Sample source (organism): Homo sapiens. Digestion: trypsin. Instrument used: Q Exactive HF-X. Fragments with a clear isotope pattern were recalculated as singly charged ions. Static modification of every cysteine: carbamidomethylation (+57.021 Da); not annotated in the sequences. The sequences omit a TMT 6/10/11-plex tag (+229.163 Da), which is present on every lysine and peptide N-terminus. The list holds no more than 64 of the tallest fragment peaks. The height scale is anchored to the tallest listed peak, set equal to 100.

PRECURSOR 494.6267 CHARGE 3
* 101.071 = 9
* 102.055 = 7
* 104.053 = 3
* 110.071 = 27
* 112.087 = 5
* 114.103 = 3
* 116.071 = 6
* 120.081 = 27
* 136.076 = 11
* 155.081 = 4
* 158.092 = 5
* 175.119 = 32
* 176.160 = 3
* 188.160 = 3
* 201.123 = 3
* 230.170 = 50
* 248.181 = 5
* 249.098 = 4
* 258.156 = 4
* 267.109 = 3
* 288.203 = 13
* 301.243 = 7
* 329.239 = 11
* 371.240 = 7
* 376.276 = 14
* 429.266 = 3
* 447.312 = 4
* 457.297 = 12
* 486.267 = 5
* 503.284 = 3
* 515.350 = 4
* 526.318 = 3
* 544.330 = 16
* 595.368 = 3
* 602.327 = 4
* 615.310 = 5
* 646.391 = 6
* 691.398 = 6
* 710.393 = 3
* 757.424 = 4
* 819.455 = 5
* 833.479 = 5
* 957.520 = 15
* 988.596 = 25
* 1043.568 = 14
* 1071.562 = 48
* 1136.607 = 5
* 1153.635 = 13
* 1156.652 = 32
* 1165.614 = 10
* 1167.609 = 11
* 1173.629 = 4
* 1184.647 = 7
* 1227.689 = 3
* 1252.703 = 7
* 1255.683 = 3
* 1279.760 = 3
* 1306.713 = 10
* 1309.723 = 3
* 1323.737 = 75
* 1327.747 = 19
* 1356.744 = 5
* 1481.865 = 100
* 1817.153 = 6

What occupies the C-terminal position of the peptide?
That is arginine (R).

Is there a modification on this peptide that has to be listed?
No modification to report.

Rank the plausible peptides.
VQSFQMKR
Estimated probability: 99%

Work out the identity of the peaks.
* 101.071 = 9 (imm(Q))
* 102.055 = 7 (unknown)
* 104.053 = 3 (imm(M))
* 110.071 = 27 (unknown)
* 112.087 = 5 (imm(R-NH3))
* 114.103 = 3 (unknown)
* 116.071 = 6 (unknown)
* 120.081 = 27 (imm(F))
* 136.076 = 11 (unknown)
* 155.081 = 4 (unknown)
* 158.092 = 5 (y(1)-NH3)
* 175.119 = 32 (y(1))
* 176.160 = 3 (unknown)
* 188.160 = 3 (unknown)
* 201.123 = 3 (unknown)
* 230.170 = 50 (tag ion)
* 248.181 = 5 (unknown)
* 249.098 = 4 (unknown)
* 258.156 = 4 (unknown)
* 267.109 = 3 (unknown)
* 288.203 = 13 (unknown)
* 301.243 = 7 (a(1))
* 329.239 = 11 (b(1))
* 371.240 = 7 (unknown)
* 376.276 = 14 (unknown)
* 429.266 = 3 (unknown)
* 447.312 = 4 (unknown)
* 457.297 = 12 (b(2))
* 486.267 = 5 (unknown)
* 503.284 = 3 (unknown)
* 515.350 = 4 (y(2)-NH3)
* 526.318 = 3 (b(3)-H2O)
* 544.330 = 16 (b(3))
* 595.368 = 3 (unknown)
* 602.327 = 4 (unknown)
* 615.310 = 5 (unknown)
* 646.391 = 6 (y(3)-NH3)
* 691.398 = 6 (b(4))
* 710.393 = 3 (unknown)
* 757.424 = 4 (unknown)
* 819.455 = 5 (b(5))
* 833.479 = 5 (unknown)
* 957.520 = 15 (unknown)
* 988.596 = 25 (unknown)
* 1043.568 = 14 (unknown)
* 1071.562 = 48 (unknown)
* 1136.607 = 5 (y(7)-NH3)
* 1153.635 = 13 (y(7))
* 1156.652 = 32 (unknown)
* 1165.614 = 10 (unknown)
* 1167.609 = 11 (unknown)
* 1173.629 = 4 (unknown)
* 1184.647 = 7 (unknown)
* 1227.689 = 3 (unknown)
* 1252.703 = 7 (unknown)
* 1255.683 = 3 (unknown)
* 1279.760 = 3 (unknown)
* 1306.713 = 10 (unknown)
* 1309.723 = 3 (unknown)
* 1323.737 = 75 (unknown)
* 1327.747 = 19 (unknown)
* 1356.744 = 5 (unknown)
* 1481.865 = 100 (precursor)
* 1817.153 = 6 (unknown)

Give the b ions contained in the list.
b1, b2, b3, b4 and b5.

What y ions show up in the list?
y1 and y7.

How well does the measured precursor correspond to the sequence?
The m/z calculates to 494.6269, so the error is -0.5 ppm.